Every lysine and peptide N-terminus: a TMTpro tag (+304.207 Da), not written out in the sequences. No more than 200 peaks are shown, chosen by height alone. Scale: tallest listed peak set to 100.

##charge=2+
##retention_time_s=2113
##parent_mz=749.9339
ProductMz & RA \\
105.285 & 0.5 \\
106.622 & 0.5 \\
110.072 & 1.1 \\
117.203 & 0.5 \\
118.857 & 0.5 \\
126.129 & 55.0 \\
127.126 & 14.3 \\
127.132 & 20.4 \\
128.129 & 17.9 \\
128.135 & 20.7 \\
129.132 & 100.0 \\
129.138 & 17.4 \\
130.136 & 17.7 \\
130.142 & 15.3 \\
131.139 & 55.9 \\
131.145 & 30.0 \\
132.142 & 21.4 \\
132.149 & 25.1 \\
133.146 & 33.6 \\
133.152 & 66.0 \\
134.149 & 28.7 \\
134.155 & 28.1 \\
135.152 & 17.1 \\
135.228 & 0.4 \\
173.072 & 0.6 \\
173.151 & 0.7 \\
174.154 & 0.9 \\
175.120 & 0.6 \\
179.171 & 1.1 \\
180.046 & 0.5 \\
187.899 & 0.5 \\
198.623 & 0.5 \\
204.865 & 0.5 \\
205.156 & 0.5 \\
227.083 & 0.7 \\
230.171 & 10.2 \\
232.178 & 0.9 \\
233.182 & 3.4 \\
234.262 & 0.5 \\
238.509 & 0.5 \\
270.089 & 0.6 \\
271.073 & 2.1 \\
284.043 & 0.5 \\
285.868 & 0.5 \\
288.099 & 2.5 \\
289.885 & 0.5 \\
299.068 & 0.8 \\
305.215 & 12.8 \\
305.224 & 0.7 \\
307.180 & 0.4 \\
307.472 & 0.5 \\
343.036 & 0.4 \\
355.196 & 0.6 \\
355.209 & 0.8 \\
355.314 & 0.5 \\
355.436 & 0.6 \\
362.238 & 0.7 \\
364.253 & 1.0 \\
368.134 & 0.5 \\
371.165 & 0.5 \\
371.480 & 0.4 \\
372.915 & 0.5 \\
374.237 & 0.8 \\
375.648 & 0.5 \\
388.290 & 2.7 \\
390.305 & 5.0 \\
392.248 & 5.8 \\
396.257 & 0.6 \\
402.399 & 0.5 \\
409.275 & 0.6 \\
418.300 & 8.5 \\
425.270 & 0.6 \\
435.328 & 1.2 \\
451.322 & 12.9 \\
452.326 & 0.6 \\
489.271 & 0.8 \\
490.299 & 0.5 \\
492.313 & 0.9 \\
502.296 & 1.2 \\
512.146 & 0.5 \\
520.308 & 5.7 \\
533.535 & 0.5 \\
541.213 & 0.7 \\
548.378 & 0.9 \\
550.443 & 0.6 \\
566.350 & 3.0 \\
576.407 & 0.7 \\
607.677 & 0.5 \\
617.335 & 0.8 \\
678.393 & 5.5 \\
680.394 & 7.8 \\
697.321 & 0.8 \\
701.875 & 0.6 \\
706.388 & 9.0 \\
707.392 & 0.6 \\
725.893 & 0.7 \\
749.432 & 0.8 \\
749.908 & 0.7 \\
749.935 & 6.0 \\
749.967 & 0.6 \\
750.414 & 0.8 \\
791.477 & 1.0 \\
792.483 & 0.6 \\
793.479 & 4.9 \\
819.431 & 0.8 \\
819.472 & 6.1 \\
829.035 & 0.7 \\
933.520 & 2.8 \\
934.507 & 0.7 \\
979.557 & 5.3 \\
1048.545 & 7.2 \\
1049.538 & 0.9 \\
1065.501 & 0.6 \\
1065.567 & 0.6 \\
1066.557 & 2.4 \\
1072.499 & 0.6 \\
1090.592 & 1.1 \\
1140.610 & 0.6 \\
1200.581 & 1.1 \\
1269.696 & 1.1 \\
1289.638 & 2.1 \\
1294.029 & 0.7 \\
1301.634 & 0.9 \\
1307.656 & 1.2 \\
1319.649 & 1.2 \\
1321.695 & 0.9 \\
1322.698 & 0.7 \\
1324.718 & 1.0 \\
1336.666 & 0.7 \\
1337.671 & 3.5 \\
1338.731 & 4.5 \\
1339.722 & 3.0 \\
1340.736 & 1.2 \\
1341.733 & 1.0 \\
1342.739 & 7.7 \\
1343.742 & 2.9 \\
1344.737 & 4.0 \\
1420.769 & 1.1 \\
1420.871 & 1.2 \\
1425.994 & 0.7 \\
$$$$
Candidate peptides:
1) SQWLNDK - very strong
Molecular formula: C55[13C]14H109N13[15N]4O19 | Mass error: +6.4 ppm | Intensity explained: 85% | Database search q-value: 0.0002 | Source protein: Glutathione S-transferase Mu 6 (Gstm6, O35660) | Taxon: Mus musculus | Observed mass: 1497.853 Da
Assigned peaks:
reporter ion: 126.129
reporter ion: 127.126
reporter ion: 127.132
reporter ion: 128.129
reporter ion: 128.135
reporter ion: 129.132
reporter ion: 129.138
reporter ion: 130.136
reporter ion: 130.142
reporter ion: 131.139
reporter ion: 131.145
reporter ion: 132.142
reporter ion: 132.149
reporter ion: 133.146
reporter ion: 133.152
reporter ion: 134.149
reporter ion: 134.155
reporter ion: 135.152
whole tag: 305.215
a1: 364.253
b1: 392.248
y1: 451.322
y1 13C: 452.326
a2: 492.313
b2-H2O: 502.296
b2: 520.308
y2: 566.350
a3: 678.393
y3: 680.394
b3: 706.388
b3 13C: 707.392
prec^2+: 749.935
a4: 791.477
a4 13C: 792.483
y4: 793.479
b4: 819.472
b5: 933.520
y5: 979.557
b6: 1048.545
y6-NH3: 1090.592

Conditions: Species of origin: Mus musculus. Sample details: run type: fraction series; material: white adipose tissue; fraction: basic pH reverse phase fraction 34. The digestion used trypsin. Mass spectrometer Q Exactive HF, fragmentation HCD.